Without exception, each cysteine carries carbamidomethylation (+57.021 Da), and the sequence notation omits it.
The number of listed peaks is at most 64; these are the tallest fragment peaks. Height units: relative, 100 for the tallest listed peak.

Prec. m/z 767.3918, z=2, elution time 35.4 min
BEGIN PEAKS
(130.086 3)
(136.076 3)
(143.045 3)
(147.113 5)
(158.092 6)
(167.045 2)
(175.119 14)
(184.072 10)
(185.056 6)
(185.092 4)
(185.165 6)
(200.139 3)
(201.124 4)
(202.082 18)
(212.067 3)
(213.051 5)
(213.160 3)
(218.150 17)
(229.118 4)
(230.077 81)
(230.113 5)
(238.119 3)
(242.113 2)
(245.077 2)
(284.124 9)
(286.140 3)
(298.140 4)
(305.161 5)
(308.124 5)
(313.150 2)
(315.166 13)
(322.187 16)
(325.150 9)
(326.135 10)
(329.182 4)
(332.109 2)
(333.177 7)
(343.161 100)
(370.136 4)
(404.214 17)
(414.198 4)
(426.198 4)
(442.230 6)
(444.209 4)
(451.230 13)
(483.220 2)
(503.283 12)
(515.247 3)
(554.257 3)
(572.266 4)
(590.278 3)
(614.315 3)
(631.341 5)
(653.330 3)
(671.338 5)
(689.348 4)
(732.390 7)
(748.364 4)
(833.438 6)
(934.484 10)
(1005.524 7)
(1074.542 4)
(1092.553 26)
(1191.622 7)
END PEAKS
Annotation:
mz,ion
147.113,y1 +K
218.150,y2 +A
333.177,y3 +D
404.214,y4 +A
503.283,y5 +V
631.341,y6 +Q
732.390,y7 +T
833.438,y8 +T
934.484,y9 +T
1005.524,y10 +A
1092.553,y11 +S
1191.622,y12 +V
230.077,b2 +ND
343.161,b3 +L
442.230,b4 +V
130.086,y1-NH3
200.139,y2-H2O
201.124,y2-NH3
614.315,y6-NH3
1074.542,y11-H2O
212.067,b2-H2O
213.051,b2-NH3
325.150,b3-H2O
326.135,b3-NH3
202.082,a2
315.166,a3
185.165,LV-CO internal
213.160,LV internal
229.118,DL internal
230.113,TQ internal
286.140,VAD internal
329.182,TQV internal
414.198,QVAD internal
Proposed sequence: NDLVSATTTQVADAK, probability 99%
Modifications: none
Precursor error: +0.5 ppm
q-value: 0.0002
From protein: Inter-alpha-trypsin inhibitor heavy chain 2 (ITIH2, F7DAF6)
Protein positions: 360-374
Residues whose order the peaks leave open: N1-D2

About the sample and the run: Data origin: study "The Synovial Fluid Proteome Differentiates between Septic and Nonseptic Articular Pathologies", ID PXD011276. Sampled organism(s): Equus caballus. Sample details: material: synovial fluid; health: osteoarthritis; extract: ProteoMiner low-abundance protein enrichment, on-bead tryptic digest. Cleaved with trypsin. Acquired on Q Exactive.